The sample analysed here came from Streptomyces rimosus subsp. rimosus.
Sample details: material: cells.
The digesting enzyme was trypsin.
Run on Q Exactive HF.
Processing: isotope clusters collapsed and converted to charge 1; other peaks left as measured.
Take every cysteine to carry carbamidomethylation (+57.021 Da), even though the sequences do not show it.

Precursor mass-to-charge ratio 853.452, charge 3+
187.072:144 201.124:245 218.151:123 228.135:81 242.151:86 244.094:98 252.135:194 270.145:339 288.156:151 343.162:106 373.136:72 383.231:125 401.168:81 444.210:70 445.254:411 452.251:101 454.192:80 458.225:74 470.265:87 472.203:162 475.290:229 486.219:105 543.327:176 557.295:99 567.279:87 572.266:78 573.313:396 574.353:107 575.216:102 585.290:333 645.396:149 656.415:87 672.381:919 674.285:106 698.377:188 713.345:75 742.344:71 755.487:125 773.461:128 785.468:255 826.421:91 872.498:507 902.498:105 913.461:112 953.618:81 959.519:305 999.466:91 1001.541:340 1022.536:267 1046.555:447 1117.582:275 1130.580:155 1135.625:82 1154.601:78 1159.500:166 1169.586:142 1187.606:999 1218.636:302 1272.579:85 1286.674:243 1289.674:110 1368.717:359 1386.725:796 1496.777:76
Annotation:
- b2, 201.124
- y2, 218.151
- internal AVA, 242.151
- b3-18, 270.145
- b3, 288.156
- b4-18, 383.231
- internal LNSE, 444.210
- internal SELQ, 458.225
- b5-18, 470.265
- y5, 475.290
- y6, 574.353
- y7, 645.396
- b7-17, 698.377
- y8, 773.461
- y9, 902.498
- b9-18, 913.461
- y10, 959.519
- y11, 1046.555
- y12, 1117.582
- b11-18, 1154.601
- y13, 1218.636
- y14, 1289.674
- y15-18, 1368.717
- y15, 1386.725
- y16-18, 1496.777
Assignment: SISLSLNSELQPATASGEQAVSAVAK
ID confidence: almost certain
Alternatives: -
PTMs: none
Bond coverage: 14 of 25
From protein: Acyl-CoA dehydrogenase YdbM (ydbM, A0ABY3ZDR6)
Position in protein: 2-27
Species: Streptomyces rimosus
Measured neutral mass: 2557.334 Da
Residues the ladder does not order: S1-I2, L4-Q11, S22-V24, A25-K26